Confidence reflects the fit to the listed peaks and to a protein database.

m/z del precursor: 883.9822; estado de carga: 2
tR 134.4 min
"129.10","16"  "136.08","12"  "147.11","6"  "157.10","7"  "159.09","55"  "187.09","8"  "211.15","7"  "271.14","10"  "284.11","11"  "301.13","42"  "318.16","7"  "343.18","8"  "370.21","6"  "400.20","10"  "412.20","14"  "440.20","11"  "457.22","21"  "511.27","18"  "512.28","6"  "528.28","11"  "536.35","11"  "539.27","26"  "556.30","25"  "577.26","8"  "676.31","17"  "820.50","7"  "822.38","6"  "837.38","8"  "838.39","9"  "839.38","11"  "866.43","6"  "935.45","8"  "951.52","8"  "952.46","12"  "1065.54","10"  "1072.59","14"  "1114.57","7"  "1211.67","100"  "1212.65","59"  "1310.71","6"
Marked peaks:
y4: 536.35
y7 +ANV: 820.50
y8 +M: 951.52
y10 +PY: 1211.67
y11 +V: 1310.71
b2 +GV: 157.10
b3 +W: 343.18
b4 +N: 457.22
b5 +V: 556.30
b4-NH3: 440.20
b5-NH3: 539.27
a2: 129.10
int. WN: 301.13
int. PYMANV: 676.31
imm Y: 136.08
imm W: 159.09
Leading candidate: GVWNVPYMANVYLIK
Confidence in the match: 99%
Modified residues: none
Share of listed intensity explained: 58%
Cleavages seen: 7 of 14
Protein match: Procollagen-lysine,2-oxoglutarate 5-dioxygenase 2 (PLOD2, O00469)
Precursor neutral mass: 1765.950 Da

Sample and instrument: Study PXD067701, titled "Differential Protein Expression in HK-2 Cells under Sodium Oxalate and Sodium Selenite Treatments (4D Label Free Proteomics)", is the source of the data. The biological source of the sample is Homo sapiens. Recorded for this sample: strain: HK-2; material: cells. Digestion: trypsin. Spectra were recorded on Q Exactive using HCD fragmentation.